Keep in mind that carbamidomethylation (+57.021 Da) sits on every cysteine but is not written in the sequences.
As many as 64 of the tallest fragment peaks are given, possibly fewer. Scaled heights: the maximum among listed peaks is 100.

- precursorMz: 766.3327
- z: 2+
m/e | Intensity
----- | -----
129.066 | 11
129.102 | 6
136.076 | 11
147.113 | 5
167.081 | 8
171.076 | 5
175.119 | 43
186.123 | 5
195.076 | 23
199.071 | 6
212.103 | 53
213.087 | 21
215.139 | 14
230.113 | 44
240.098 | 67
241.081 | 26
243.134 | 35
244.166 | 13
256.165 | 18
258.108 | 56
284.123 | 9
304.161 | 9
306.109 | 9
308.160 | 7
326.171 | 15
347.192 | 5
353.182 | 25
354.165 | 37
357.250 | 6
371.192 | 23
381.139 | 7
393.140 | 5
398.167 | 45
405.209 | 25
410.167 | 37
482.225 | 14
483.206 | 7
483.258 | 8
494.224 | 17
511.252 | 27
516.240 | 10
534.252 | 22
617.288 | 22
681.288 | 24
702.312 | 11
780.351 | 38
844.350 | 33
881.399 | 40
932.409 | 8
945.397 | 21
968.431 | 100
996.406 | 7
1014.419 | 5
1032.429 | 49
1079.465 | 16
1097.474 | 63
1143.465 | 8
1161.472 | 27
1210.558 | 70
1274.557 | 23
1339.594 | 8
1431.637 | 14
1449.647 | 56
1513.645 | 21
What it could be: {"QELESTYM[Oxidation]ETER": "99%"}
Modifications: oxidation on M8
Chemical formula: C62H98N16O27S
Monoisotopic mass: 1530.6508 Da
Precursor mass error: +0.0 ppm
Explained intensity: 67%
Cleavages seen: 10 of 11
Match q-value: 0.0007
Source protein: SFRICE_014851 (SFRICE_014851, A0A2H1WN04)
Protein's organism: Spodoptera frugiperda
Neutral mass: 1530.651 Da
Residues the ladder does not order: Q1-E2
Peak identities: 136.076 [imm. Y]; 175.119 [y1]; 215.139 [EL-CO internal]; 230.113 [a2]; 240.098 [b2-H2O]; 241.081 [b2-NH3]; 243.134 [EL internal]; 258.108 [b2]; 304.161 [y2]; 353.182 [b3-H2O]; 354.165 [b3-NH3]; 371.192 [b3]; 405.209 [y3]; 482.225 [b4-H2O]; 483.206 [b4-NH3]; 516.240 [y4-H2O]; 534.252 [y4]; 617.288 [y5-CH4SO]; 681.288 [y5]; 780.351 [y6-CH4SO]; 844.350 [y6]; 881.399 [y7-CH4SO]; 945.397 [y7]; 968.431 [y8-CH4SO]; 1014.419 [y8-H2O]; 1032.429 [y8]; 1097.474 [y9-CH4SO]; 1143.465 [y9-H2O]; 1161.472 [y9]; 1210.558 [y10-CH4SO]; 1274.557 [y10]; 1339.594 [y11-CH4SO]

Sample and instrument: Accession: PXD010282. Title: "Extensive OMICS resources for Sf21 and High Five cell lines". The study covers Spodoptera frugiperda and Trichoplusia ni. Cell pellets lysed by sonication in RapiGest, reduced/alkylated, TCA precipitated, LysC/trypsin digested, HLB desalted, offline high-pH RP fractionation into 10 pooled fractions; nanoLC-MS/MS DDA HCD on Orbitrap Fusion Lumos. Sample details: strain: Sf21; material: cells; extract: tryptic peptides, high pH reversed-phase prefractionated; method: MaxQuant Andromeda peak list, HCD FTMS. Proteolytic enzyme: trypsin. These are deconvoluted peaks, so an ion of higher charge, the precursor included, can appear at its 1+ m/z.